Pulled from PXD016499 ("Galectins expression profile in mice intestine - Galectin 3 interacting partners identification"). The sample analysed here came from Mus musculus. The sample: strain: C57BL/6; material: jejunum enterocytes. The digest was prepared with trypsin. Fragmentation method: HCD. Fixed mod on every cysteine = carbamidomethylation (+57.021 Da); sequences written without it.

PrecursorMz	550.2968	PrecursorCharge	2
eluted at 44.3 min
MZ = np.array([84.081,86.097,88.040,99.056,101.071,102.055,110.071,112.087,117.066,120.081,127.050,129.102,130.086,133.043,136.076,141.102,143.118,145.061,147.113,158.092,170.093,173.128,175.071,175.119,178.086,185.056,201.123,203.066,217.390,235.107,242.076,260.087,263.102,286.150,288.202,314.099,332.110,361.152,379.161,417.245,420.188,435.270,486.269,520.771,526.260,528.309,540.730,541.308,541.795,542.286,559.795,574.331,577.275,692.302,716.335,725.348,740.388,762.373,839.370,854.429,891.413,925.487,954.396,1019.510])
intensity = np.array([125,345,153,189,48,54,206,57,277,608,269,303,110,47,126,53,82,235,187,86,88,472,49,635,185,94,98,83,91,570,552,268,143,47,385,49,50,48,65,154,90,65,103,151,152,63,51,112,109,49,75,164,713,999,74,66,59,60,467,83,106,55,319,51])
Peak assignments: none made
First choice: no confident match